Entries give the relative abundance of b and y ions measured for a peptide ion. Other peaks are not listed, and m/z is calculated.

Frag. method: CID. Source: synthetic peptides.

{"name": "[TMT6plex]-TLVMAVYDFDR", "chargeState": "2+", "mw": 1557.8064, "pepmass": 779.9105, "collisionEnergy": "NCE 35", "data": [[290.1459, 10, "y(2)"], [331.2179, 200, "b(1)"], [358.1559, 40, "y(5)++"], [437.2143, 910, "y(3)"], [443.2087, 20, "y(7)++"], [444.3019, 320, "b(2)"], [543.3704, 450, "b(3)"], [552.2413, 70, "y(4)"], [674.4108, 340, "b(4)"], [715.3046, 190, "y(5)"], [745.4479, 400, "b(5)"], [814.3730, 130, "y(6)"], [844.5164, 490, "b(6)"], [885.4101, 230, "y(7)"], [1007.5797, 170, "b(7)"], [1016.4506, 460, "y(8)"], [1115.5190, 330, "y(9)"], [1122.6067, 1000, "b(8)"], [1228.6030, 230, "y(10)"], [1269.6750, 50, "b(9)"], [1384.7020, 490, "b(10)"]]}

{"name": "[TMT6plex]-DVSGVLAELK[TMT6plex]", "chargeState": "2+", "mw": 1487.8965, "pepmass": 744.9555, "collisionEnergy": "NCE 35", "data": [[345.1971, 740, "b(1)"], [376.2757, 530, "y(1)"], [444.2656, 360, "b(2)"], [489.3598, 910, "y(2)"], [523.3264, 20, "y(8)++"], [531.2976, 320, "b(3)"], [572.8606, 20, "y(9)++"], [588.3190, 520, "b(4)"], [618.4024, 460, "y(3)"], [687.3875, 1000, "b(5)"], [689.4395, 890, "y(4)"], [800.4716, 740, "b(6)"], [802.5236, 970, "y(5)"], [871.5087, 520, "b(7)"], [901.5920, 190, "y(6)"], [958.6135, 450, "y(7)"], [1000.5513, 860, "b(8)"], [1045.6455, 730, "y(8)"], [1113.6353, 360, "b(9)"], [1144.7139, 430, "y(9)"]]}

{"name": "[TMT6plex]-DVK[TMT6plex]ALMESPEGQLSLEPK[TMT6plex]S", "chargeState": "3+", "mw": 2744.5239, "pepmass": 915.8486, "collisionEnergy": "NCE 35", "data": [[345.1971, 60, "b(1)"], [401.7472, 20, "y(5)++"], [436.7839, 60, "b(4)++"], [444.2656, 20, "b(2)"], [463.3078, 30, "y(2)"], [493.3260, 90, "b(5)++"], [558.8462, 190, "b(6)++"], [560.3605, 830, "y(3)"], [594.3453, 20, "y(9)++"], [623.3675, 250, "b(7)++"], [658.8666, 20, "y(10)++"], [666.8835, 290, "b(8)++"], [689.4031, 260, "y(4)"], [707.3930, 150, "y(11)++"], [715.4099, 40, "b(9)++"], [750.9090, 40, "y(12)++"], [779.9312, 390, "b(10)++"], [801.5234, 50, "b(3)"], [802.4872, 250, "y(5)"], [808.4419, 130, "b(11)++"], [815.4303, 10, "y(13)++"], [872.5605, 970, "b(4)"], [880.9505, 70, "y(14)++"], [889.5192, 520, "y(6)"], [929.0132, 570, "b(13)++"], [972.5292, 400, "b(14)++"], [985.6447, 90, "b(5)"], [1002.6033, 260, "y(7)"], [1029.0713, 160, "b(15)++"], [1093.5925, 1000, "b(16)++"], [1116.6852, 80, "b(6)"], [1130.6619, 40, "y(8)"], [1142.1190, 10, "b(17)++"], [1151.6400, 30, "y(17)++"], [1187.6833, 120, "y(9)"], [1201.1743, 40, "y(18)++"], [1245.7277, 160, "b(7)"], [1316.7260, 30, "y(10)"], [1332.7598, 200, "b(8)"], [1413.7787, 120, "y(11)"], [1500.8107, 50, "y(12)"], [1558.8551, 20, "b(10)"], [1615.8766, 20, "b(11)"], [1629.8533, 10, "y(13)"], [1743.9352, 10, "b(12)"], [1760.8938, 10, "y(14)"]]}

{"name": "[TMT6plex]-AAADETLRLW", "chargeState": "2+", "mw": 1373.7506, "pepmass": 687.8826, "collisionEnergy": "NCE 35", "data": [[301.2073, 130, "b(1)"], [318.1812, 30, "y(2)"], [344.7107, 40, "y(5)++"], [372.2444, 140, "b(2)"], [443.2816, 100, "b(3)"], [474.2823, 30, "y(3)"], [502.2640, 20, "y(8)++"], [529.2956, 760, "b(8)++"], [558.3085, 1000, "b(4)"], [585.8376, 200, "b(9)++"], [587.3664, 40, "y(4)"], [687.3511, 40, "b(5)"], [688.4141, 70, "y(5)"], [788.3987, 190, "b(6)"], [817.4567, 680, "y(6)"], [901.4828, 90, "b(7)"], [932.4836, 80, "y(7)"], [1003.5208, 110, "y(8)"], [1074.5579, 170, "y(9)"]]}

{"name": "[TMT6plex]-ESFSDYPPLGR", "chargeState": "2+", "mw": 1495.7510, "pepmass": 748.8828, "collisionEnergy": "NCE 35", "data": [[359.2128, 50, "b(1)"], [442.2773, 30, "y(4)"], [446.2448, 30, "b(2)"], [539.3300, 100, "y(5)"], [593.3132, 30, "b(3)"], [680.3453, 30, "b(4)"], [702.3933, 990, "y(6)"], [795.3722, 1000, "b(5)"], [817.4203, 10, "y(7)"], [904.4523, 30, "y(8)"], [958.4355, 160, "b(6)"], [1051.5208, 20, "y(9)"], [1055.4883, 20, "b(7)"], [1138.5527, 60, "y(10)"], [1265.6251, 10, "b(9)"], [1322.6466, 30, "b(10)"]]}

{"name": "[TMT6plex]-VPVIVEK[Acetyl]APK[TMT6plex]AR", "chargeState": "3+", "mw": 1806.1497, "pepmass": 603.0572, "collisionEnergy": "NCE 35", "data": [[302.2106, 10, "y(3)++"], [329.2386, 160, "b(1)"], [350.7370, 30, "y(4)++"], [386.2556, 20, "y(5)++"], [471.3083, 180, "y(6)++"], [525.3598, 20, "b(3)"], [535.8296, 20, "y(7)++"], [585.3638, 40, "y(8)++"], [638.4438, 50, "b(4)"], [641.9059, 60, "y(9)++"], [691.4401, 20, "y(10)++"], [700.4667, 80, "y(4)"], [737.5123, 30, "b(5)"], [739.9664, 1000, "y(11)++"], [771.5038, 40, "y(5)"], [781.5078, 10, "b(10)++"], [817.0263, 30, "b(11)++"], [866.5549, 50, "b(6)"], [941.6094, 20, "y(6)"], [1070.6520, 30, "y(7)"], [1169.7203, 20, "y(8)"]]}

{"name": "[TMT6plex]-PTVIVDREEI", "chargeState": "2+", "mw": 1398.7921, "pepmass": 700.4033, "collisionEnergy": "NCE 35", "data": [[428.2707, 140, "b(2)"], [505.8134, 349, "b(7)++"], [527.3391, 326, "b(3)"], [546.2882, 884, "y(4)"], [570.3347, 279, "b(8)++"], [634.8560, 768, "b(9)++"], [640.4232, 442, "b(4)"], [661.3151, 116, "y(5)"], [739.4915, 349, "b(5)"], [760.3835, 186, "y(6)"], [854.5185, 1000, "b(6)"], [873.4677, 326, "y(7)"], [972.5360, 140, "y(8)"], [1073.5837, 93, "y(9)"]]}

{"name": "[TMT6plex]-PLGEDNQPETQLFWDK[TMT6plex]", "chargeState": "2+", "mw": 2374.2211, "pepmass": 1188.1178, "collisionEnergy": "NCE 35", "data": [[376.2757, 310, "y(1)"], [440.3070, 80, "b(2)"], [491.3027, 110, "y(2)"], [497.3285, 80, "b(3)"], [626.3711, 160, "b(4)"], [677.3820, 240, "y(3)"], [741.3980, 720, "b(5)"], [824.4504, 290, "y(4)"], [855.4410, 240, "b(6)"], [937.5345, 210, "y(5)"], [939.9572, 50, "y(13)++"], [983.4995, 810, "b(7)"], [1065.5930, 70, "y(6)"], [1080.5522, 30, "b(8)"], [1166.6407, 90, "y(7)"], [1209.5948, 190, "b(9)"], [1295.6833, 40, "y(8)"], [1310.6426, 80, "b(10)"], [1392.7361, 1000, "y(9)"], [1438.7012, 170, "b(11)"], [1520.7947, 60, "y(10)"], [1551.7853, 200, "b(12)"], [1634.8376, 440, "y(11)"], [1698.8536, 190, "b(13)"], [1749.8645, 100, "y(12)"], [1878.9071, 20, "y(13)"], [1884.9330, 60, "b(14)"], [1935.9286, 90, "y(14)"], [1999.9598, 230, "b(15)"]]}